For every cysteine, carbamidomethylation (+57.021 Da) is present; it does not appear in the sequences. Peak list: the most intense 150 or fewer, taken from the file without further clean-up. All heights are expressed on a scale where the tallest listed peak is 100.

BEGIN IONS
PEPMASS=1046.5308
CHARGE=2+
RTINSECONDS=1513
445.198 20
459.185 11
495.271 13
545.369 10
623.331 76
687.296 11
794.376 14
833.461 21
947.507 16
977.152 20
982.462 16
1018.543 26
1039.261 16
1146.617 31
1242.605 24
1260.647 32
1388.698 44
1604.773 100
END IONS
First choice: IMIHQPLGGAQGGQTDIDIQ (prob. 0.90)
Modified residues: none; Calculated mass: 2091.0419 Da; Mass error: +2.5 ppm; Intensity explained: 68%; Cleavages seen: 8 of 19; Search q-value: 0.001; Observed mass: 2091.047 Da; Peptide ends: one end was not made by the enzyme; Order not fixed by the main ion series: I1-H4, P6-L7, Q11-G13, T15-D16, I17-Q20
Peaks accounted for:
* 495.271 = b4
* 623.331 = b5
* 794.376 = b16-NH3++
* 833.461 = b7
* 947.507 = b9
* 1018.543 = b10
* 1260.647 = b13
* 1388.698 = b14
* 1604.773 = b16

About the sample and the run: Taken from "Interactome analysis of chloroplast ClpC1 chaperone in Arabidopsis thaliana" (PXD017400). The sample originates from Arabidopsis thaliana. enzyme=trypsin. What were the spectra measured on? Q Exactive.